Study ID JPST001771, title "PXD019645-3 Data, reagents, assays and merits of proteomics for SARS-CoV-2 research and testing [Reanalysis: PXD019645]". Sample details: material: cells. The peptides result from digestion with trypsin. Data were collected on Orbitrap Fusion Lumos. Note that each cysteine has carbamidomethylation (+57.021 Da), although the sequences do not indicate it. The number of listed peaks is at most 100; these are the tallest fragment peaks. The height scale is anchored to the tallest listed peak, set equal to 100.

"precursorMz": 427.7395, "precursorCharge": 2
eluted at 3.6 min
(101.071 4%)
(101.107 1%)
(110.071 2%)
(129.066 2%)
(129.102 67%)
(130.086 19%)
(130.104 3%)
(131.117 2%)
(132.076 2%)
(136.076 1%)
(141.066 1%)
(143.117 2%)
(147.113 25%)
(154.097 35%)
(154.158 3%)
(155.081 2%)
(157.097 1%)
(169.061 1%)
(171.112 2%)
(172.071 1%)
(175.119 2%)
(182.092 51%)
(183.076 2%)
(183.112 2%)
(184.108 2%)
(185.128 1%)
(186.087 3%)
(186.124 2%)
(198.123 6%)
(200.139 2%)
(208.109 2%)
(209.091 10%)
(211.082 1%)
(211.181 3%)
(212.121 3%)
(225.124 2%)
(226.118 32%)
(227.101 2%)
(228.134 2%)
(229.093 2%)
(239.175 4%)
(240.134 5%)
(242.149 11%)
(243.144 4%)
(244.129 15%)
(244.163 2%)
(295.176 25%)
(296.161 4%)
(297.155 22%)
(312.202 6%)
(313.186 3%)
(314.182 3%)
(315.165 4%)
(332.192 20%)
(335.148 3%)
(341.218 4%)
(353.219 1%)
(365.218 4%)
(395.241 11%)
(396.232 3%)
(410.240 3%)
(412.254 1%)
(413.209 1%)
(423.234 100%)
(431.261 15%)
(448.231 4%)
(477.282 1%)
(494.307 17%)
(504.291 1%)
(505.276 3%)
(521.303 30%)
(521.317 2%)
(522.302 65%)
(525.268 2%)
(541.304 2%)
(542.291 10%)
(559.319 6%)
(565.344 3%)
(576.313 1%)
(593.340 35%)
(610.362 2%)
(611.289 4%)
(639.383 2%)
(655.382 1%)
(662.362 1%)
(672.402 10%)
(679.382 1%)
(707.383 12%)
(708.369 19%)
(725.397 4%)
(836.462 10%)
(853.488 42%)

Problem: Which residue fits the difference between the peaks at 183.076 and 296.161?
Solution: The two peaks differ by 113.085; this matches leucine or isoleucine (L/I), residue mass 113.084.

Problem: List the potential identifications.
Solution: (pyro)-QAIQVGQK (firm)

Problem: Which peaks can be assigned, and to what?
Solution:
101.071  Imm-Q
101.107  Imm-K
129.102  y1-H2O
130.086  y1-NH3
130.104  y1-H2O 13C
147.113  y1
155.081  a2
183.076  b2
296.161  b3
314.182  y3-H2O
315.165  y3-NH3
332.192  y3
431.261  y4
505.276  b5-H2O
542.291  y5-NH3
559.319  y5
655.382  y6-NH3
672.402  y6
708.369  b7

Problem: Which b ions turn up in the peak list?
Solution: b2, b3 and b7.

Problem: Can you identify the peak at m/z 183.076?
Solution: Peak at m/z 183.076, assigned b2: the first 2 residues (QA), charge 1+.

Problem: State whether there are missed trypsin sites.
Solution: Zero missed sites.